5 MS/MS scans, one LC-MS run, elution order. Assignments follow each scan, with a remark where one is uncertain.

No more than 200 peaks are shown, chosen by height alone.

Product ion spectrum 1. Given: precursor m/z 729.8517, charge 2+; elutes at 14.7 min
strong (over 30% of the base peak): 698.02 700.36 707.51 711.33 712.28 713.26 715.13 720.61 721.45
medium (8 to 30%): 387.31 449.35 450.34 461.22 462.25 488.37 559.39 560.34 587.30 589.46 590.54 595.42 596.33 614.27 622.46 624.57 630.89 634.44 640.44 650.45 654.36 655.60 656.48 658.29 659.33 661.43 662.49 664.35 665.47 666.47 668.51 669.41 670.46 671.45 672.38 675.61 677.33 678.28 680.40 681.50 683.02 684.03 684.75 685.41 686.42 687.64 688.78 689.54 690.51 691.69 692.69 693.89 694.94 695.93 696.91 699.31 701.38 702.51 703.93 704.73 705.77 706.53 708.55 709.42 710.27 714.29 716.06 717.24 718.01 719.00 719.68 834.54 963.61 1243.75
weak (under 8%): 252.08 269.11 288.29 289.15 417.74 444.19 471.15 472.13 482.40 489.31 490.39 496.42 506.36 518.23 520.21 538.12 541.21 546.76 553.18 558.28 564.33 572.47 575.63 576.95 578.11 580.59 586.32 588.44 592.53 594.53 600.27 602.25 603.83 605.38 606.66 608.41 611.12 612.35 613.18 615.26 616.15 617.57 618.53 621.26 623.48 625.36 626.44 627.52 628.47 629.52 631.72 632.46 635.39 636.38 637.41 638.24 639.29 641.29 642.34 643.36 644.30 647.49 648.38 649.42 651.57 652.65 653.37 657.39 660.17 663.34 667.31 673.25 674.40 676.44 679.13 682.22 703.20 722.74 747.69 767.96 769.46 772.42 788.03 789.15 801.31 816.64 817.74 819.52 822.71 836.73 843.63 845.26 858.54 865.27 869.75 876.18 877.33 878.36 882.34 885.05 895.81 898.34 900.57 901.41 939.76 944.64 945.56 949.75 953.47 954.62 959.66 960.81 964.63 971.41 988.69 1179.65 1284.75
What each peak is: 720.61 = precursor-H2O++, 687.64 = y6+, 686.42 = y11++, 488.37 = y4+, 559.39 = y5+, 670.46 = y6-NH3+, 622.46 = y10++, 1243.75 = y10+, 387.31 = y3+, 834.54 = y7+, 963.61 = y8+, 560.34 = y5+ isotope, 489.31 = y4+ isotope, 288.29 = y2+, 964.63 = y8+ isotope, 882.34 = b7-H2O+, 971.41 = b8+, 945.56 = y8-H2O+
Proposed sequence: SKC[+47.9847]EEM[+15.9949]KATVIR - good
PTMs: trioxidation on C3 and oxidation on M6; Molecular formula: C57H103N17O23S2

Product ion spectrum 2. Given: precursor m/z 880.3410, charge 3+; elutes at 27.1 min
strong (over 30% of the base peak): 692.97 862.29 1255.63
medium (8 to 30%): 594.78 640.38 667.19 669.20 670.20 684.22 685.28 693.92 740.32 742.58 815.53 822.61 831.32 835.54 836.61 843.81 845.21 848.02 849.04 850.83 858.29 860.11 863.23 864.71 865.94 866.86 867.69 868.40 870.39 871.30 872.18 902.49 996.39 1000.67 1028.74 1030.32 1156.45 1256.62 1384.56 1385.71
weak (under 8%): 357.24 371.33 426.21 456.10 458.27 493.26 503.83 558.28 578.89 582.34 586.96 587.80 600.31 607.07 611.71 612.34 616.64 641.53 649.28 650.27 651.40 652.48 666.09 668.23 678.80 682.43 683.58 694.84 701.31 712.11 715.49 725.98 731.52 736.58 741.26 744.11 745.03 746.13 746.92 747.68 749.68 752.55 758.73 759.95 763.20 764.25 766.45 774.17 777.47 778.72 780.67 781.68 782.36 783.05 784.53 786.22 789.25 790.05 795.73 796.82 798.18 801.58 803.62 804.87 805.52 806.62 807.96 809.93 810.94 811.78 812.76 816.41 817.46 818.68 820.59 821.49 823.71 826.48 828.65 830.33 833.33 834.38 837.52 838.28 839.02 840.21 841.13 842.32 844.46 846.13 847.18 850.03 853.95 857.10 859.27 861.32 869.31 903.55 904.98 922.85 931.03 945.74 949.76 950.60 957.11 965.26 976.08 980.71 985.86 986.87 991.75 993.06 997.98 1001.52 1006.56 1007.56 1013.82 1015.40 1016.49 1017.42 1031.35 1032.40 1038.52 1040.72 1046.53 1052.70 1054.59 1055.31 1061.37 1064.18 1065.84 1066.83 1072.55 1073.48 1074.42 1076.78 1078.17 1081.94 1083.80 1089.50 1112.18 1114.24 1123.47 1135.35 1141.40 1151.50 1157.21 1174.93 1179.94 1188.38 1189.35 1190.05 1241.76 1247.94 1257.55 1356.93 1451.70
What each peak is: 692.97 = y12++, 1255.63 = b10+, 669.20 = y5+, 836.61 = b7+, 1000.67 = y17++, 902.49 = y15++, 1256.62 = b10+ isotope, 1384.56 = y12+, 594.78 = y10++, 640.38 = b5+, 742.58 = y13++, 1385.71 = y12+ isotope, 822.61 = y14++, 868.40 = y8+, 740.32 = y6+, 1156.45 = b9+, 670.20 = y5+ isotope, 996.39 = b8+, 582.34 = y4+, 869.31 = y8+ isotope, 837.52 = b7+ isotope, 641.53 = b5+ isotope, 741.26 = y6+ isotope, 1451.70 = b12+
Proposed sequence: TVC[+47.9847]C[+57.0215]KPVC[+57.0215]C[+57.0215]VPVC[+57.0215]C[+57.0215]GAASSC[+57.0215]C[+57.0215]R - good
PTMs: trioxidation on C3, carbamidomethylation on C4, carbamidomethylation on C8, carbamidomethylation on C9, carbamidomethylation on C13, carbamidomethylation on C14, carbamidomethylation on C20 and carbamidomethylation on C21; Molecular formula: C98H167N33O36S8; Species: Homo sapiens

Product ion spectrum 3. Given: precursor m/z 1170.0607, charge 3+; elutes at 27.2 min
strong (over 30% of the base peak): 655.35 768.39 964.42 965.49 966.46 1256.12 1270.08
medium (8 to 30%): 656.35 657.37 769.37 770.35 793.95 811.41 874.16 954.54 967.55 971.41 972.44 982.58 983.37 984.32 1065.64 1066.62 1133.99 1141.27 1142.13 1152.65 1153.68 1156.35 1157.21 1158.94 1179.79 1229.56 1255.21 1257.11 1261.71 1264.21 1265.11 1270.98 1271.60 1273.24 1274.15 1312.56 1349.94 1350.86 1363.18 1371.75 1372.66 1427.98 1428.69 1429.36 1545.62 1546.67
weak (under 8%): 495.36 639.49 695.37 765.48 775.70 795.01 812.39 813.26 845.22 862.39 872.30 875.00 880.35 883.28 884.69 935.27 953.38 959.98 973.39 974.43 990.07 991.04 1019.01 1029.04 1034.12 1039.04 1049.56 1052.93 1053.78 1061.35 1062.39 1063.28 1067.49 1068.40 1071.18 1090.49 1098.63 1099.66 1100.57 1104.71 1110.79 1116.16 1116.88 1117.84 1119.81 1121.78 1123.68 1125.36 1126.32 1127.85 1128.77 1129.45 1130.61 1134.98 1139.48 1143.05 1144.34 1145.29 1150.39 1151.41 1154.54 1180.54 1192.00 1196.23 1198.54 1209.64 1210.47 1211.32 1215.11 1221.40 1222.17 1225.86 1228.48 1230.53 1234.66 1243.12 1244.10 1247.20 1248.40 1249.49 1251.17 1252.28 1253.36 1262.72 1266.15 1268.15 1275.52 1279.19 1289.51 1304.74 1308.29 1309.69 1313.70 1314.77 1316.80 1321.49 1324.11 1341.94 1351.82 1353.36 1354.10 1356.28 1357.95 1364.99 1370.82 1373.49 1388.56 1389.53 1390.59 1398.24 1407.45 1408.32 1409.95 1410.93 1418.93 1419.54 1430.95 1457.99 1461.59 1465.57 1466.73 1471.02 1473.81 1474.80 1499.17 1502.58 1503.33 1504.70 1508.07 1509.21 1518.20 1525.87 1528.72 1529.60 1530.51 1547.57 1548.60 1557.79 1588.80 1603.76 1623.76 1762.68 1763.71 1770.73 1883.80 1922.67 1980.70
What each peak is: 964.42 = y7+, 965.49 = y7+ isotope, 655.35 = y4+, 768.39 = y5+, 1264.21 = b21-H2O++, 971.41 = b8+, 1152.65 = y9+, 769.37 = y5+ isotope, 1427.98 = b24++, 656.35 = y4+ isotope, 982.58 = y16++ or y23+++, 1141.27 = y18++, 1273.24 = b21++, 1065.64 = y8+, 972.44 = b8+ isotope, 811.41 = b7+, 1153.68 = y9+ isotope, 1066.62 = y8+ isotope, 1349.94 = y21++, 874.16 = y14++, 1545.62 = b12+, 793.95 = y13++, 1312.56 = y10+, 1210.47 = b10-H2O+, 1228.48 = b10+, 495.36 = y3+, 1388.56 = b11+, 1529.60 = y12+, 812.39 = b7+ isotope, 1530.51 = y12+ isotope, 1313.70 = y10+ isotope, 1211.32 = b10-H2O+ isotope, 1922.67 = b15+, 1762.68 = b14+
Proposed sequence: VGC[+57.0215]C[+57.0215]SSC[+57.0215]C[+57.0215]PC[+57.0215]C[+57.0215]R[+0.9840]GC[+57.0215]C[+57.0215]GGC[+57.0215]C[+57.0215]STPVIC[+57.0215]C[+57.0215]C[+57.0215]R - good
PTMs: carbamidomethylation on C3, carbamidomethylation on C4, carbamidomethylation on C7, carbamidomethylation on C8, carbamidomethylation on C10, carbamidomethylation on C11, citrullination on R12, carbamidomethylation on C14, carbamidomethylation on C15, carbamidomethylation on C18, carbamidomethylation on C19, carbamidomethylation on C25, carbamidomethylation on C26 and carbamidomethylation on C27; Molecular formula: C124H206N46O47S13

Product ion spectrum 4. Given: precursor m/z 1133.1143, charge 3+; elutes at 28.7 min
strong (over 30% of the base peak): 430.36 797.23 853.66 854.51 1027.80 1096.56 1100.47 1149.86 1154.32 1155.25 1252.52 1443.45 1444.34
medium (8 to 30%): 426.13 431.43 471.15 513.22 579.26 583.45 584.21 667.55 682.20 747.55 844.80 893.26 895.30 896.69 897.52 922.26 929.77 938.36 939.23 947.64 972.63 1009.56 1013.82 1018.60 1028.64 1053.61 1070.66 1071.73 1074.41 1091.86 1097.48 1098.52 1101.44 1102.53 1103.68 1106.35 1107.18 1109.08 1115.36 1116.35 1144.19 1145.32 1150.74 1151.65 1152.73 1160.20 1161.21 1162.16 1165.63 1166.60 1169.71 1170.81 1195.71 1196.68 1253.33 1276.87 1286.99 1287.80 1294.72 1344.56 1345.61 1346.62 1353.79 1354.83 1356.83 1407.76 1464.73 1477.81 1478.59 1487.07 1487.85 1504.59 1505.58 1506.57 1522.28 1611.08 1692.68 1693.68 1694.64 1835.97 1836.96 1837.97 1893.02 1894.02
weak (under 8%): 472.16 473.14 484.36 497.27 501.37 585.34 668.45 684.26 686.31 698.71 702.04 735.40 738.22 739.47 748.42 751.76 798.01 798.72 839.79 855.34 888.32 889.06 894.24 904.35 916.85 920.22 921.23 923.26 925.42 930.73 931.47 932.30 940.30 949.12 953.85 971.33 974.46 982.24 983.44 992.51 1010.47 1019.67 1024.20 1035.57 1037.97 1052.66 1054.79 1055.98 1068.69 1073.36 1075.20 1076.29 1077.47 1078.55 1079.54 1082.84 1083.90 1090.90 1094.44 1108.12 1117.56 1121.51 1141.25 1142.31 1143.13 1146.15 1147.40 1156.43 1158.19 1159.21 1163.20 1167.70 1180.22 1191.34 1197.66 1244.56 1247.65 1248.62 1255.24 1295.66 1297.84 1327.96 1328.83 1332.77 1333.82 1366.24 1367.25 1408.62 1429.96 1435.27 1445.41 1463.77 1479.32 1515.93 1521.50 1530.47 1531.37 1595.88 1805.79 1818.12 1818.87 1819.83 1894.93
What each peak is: 1154.32 = b19++, 853.66 = b14++, 1252.52 = b21++, 1443.45 = b24++, 797.23 = y20+++ or b13++, 1100.47 = y27+++, 1027.80 = b17++, 1344.56 = y11+, 1693.68 = y14+ isotope, 947.64 = b16++, 1692.68 = y14+, 1504.59 = y12+, 1345.61 = y11+ isotope, 1894.02 = b16+, 1505.58 = y12+ isotope, 1165.63 = b9+, 895.30 = y7+, 1018.60 = b17-H2O++, 1407.76 = b23++, 1009.56 = b8+, 747.55 = b12++, 667.55 = b11++, 583.45 = b9++, 513.22 = y4+, 1166.60 = b9+ isotope, 1477.81 = b25-H2O++, 426.13 = y3+, 1356.83 = y22++, 1276.87 = y21++, 686.31 = b6+, 1010.47 = b8+ isotope, 1805.79 = y15+, 1073.36 = y9-H2O+, 1894.93 = b16+ isotope, 1244.56 = b10-H2O+
Proposed sequence: VSC[+57.0215]HTTC[+57.0215]YRPAC[+57.0215]VISTC[+57.0215]PRPVC[+47.9847]C[+57.0215]ASSC[+57.0215]C[+57.0215] - good
PTMs: carbamidomethylation on C3, carbamidomethylation on C7, carbamidomethylation on C12, carbamidomethylation on C17, trioxidation on C22, carbamidomethylation on C23, carbamidomethylation on C27 and carbamidomethylation on C28; Molecular formula: C131H213N43O47S8; Species: Homo sapiens

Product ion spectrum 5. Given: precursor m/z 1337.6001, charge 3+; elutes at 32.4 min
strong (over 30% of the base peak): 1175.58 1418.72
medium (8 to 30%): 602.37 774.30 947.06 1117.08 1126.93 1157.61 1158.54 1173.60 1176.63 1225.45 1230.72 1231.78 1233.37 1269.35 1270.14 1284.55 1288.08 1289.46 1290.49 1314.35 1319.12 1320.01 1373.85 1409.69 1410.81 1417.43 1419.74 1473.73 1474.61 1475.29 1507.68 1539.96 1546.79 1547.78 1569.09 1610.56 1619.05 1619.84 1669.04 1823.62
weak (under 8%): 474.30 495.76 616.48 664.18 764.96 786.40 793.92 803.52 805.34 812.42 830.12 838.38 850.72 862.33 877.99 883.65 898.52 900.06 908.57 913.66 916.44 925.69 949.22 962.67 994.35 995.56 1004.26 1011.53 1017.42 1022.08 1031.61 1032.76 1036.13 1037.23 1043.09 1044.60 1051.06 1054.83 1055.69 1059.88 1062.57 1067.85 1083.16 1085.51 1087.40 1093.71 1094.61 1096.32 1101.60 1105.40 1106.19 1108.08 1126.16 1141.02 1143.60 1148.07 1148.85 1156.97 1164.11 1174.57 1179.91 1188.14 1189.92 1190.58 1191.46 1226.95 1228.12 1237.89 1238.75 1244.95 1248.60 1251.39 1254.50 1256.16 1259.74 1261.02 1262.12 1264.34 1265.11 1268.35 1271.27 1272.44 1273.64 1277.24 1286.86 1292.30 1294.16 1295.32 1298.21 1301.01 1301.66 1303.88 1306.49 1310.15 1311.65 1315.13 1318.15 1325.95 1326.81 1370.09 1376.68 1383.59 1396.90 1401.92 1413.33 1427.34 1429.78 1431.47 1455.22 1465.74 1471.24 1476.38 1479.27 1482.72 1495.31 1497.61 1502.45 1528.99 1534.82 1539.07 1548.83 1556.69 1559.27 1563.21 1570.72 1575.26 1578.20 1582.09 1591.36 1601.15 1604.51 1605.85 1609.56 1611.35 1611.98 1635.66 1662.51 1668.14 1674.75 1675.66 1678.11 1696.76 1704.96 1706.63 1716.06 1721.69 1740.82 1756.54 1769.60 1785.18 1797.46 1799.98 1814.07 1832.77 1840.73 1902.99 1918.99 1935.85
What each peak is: 1418.72 = y13+, 1175.58 = b10+ or b21++, 1157.61 = b10-H2O+, 1233.37 = b22++ or y33+++, 1230.72 = y11+, 1546.79 = y14+, 602.37 = y5+, 1547.78 = y14+ isotope, 774.30 = b7+, 1475.29 = y27++, 1173.60 = y10+, 1409.69 = y26-H2O++, 1288.08 = b23-H2O++, 1473.73 = b13+, 947.06 = y17++ or b26+++, 1062.57 = b9+, 803.52 = y7+, 898.52 = y8-H2O+, 1174.57 = y10+ isotope, 1570.72 = b14+, 1902.99 = b17+
Proposed sequence: SLLESEDC[+57.0215]KLPSNPC[+57.0215]ATTN[+0.9840]AC[+57.0215]DKSTGPC[+57.0215]ISNPC[+57.0215]GLR - tentative; or SLLESEDC[+57.0215]KLPSNPC[+57.0215]ATTNAC[+57.0215]DKSTGPC[+57.0215]ISNPC[+57.0215]GLR as its M+1 isotope - speculative; or SLLESEDC[+57.0215]KLPSNPC[+57.0215]ATTNAC[+57.0215]DKSTGPC[+57.0215]ISN[+0.9840]PC[+57.0215]GLR - speculative

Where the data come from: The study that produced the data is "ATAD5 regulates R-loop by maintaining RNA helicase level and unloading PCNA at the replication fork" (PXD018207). The sample was taken from Homo sapiens. HEK293T nuclear extracts, Strep-Tactin pull-down of Strep-tagII-ATAD5, desthiobiotin elution, SDS-PAGE, in-gel trypsin digestion; EASY-nLC 1200 with PepMap C18 column, Orbitrap Fusion Lumos MS/MS. Recorded for this sample: strain: HEK293T; material: nuclear extract; extract: Strep-Tactin pull-down. Enzyme: trypsin. Spectra from Orbitrap Fusion Lumos, fragmentation method CID. Fragment m/z values are accurate only to about 0.5.